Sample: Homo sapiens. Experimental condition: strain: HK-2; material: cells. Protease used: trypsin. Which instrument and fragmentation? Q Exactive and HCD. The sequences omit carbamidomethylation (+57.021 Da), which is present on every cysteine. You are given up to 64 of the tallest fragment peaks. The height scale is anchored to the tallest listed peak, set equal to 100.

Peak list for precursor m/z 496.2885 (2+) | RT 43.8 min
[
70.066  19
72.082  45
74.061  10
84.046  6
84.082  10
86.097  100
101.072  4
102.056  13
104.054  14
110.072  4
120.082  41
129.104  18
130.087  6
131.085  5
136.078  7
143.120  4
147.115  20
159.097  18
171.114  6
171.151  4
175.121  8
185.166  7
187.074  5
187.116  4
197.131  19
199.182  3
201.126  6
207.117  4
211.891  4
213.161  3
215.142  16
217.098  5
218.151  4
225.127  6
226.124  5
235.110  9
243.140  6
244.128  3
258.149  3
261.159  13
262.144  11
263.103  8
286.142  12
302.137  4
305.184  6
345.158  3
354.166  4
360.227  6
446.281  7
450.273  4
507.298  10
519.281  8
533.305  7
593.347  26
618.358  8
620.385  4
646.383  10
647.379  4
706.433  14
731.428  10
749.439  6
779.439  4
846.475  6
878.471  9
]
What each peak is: 86.097: immonium L/I | 72.082: immonium V | 120.082: immonium F | 593.347: y5+ | 706.433: y6+ | 286.142: b3+ | 74.061: immonium T | 175.121: y1+ | 446.281: y4+ | 187.074: b2+ | 258.149: a3+
Candidates:
* ADVIFATVR [fair, 70%]